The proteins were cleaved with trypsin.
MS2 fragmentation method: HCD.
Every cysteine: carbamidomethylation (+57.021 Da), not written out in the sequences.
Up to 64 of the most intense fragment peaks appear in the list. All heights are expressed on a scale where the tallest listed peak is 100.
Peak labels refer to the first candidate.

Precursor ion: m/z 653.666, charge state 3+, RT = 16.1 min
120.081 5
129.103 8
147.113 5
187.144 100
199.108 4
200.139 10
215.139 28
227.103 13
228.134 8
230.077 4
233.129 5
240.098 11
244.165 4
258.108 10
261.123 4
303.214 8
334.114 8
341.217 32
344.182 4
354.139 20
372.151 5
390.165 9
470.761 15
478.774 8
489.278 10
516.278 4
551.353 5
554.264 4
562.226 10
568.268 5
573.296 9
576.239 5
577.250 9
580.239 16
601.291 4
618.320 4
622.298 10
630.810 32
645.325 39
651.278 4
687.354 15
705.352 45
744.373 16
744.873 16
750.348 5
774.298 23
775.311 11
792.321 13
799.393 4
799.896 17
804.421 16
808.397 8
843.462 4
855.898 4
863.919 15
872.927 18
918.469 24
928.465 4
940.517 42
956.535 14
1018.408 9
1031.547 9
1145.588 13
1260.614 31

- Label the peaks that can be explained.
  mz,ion
147.113,y1
303.214,y2
489.278,y4
618.320,y5
705.352,y6
804.421,y7
918.469,y8
1031.547,y9
516.278,y9(2+)
1145.588,y10
573.296,y10(2+)
1260.614,y11
630.810,y11(2+)
687.354,y12(2+)
744.373,y13(2+)
808.397,y14(2+)
872.927,y15(2+)
215.139,b2
344.182,b3
129.103,y1-18
601.291,y5-17
622.298,y11-17(2+)
799.393,y14-18(2+)
799.896,y14-17(2+)
863.919,y15-18(2+)
568.268,b5-18
187.144,a2
200.139,internal-NI-28
228.134,internal-NI
230.077,internal-N(deam)N
240.098,internal-EQ-18
258.108,internal-EQ
354.139,internal-EQN-18
372.151,internal-EQN
744.873,y13(2+) iso1

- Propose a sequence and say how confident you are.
  1. TIEQNIN(deam)NLNVSEADRK: 0.98

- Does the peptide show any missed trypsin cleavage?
  1 skipped, after R16.

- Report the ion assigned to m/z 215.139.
  Ion b2 is the peak at m/z 215.139: the first 2 residues (TI), charge 1+.

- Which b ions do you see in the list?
  b2 and b3.